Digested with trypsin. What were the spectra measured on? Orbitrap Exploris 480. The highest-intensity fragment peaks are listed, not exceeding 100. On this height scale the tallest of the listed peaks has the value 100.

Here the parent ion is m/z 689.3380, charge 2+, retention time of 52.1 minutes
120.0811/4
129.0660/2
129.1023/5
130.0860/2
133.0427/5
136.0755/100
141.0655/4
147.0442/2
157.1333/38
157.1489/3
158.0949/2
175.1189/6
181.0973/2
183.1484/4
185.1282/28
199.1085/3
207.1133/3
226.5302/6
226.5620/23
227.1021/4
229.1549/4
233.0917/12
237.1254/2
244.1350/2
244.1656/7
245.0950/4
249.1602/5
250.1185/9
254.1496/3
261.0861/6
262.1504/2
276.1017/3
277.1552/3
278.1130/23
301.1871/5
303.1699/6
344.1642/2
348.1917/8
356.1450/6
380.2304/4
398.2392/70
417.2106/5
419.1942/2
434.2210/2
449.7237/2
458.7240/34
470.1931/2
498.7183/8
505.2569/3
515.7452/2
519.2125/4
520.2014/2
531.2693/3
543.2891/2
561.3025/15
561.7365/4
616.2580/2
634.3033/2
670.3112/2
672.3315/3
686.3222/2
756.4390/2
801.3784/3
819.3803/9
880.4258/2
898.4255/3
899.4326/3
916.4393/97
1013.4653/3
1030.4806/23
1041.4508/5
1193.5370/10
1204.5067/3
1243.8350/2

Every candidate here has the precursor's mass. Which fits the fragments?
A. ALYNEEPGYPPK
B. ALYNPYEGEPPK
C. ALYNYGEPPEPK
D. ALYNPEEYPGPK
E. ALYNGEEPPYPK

The answer is D, ALYNPEEYPGPK. How many b and y ions match? 9 for A, 9 for B, 8 for C, 12 for D and 8 for E.

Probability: 0.99
Ions assigned: 129.1023 y1-H2O, 130.0860 y1-NH3, 136.0755 imm Y, 157.1333 a2, 185.1282 b2, 199.1085 internal PE-CO, 227.1021 internal PE, 244.1656 y2, 249.1602 internal LY-CO, 250.1185 internal YN-CO, 277.1552 internal LY, 278.1130 internal YN, 301.1871 y3, 348.1917 b3, 356.1450 internal PEE, 380.2304 y4-H2O, 398.2392 y4, 458.7240 y8++, 515.7452 y9++, 561.3025 y5, 616.2580 internal PEEYP, 672.3315 y6-H2O, 801.3784 y7-H2O, 819.3803 y7, 898.4255 y8-H2O, 899.4326 y8-H2O 13C, 916.4393 y8, 1013.4653 y9-NH3, 1030.4806 y9, 1193.5370 y10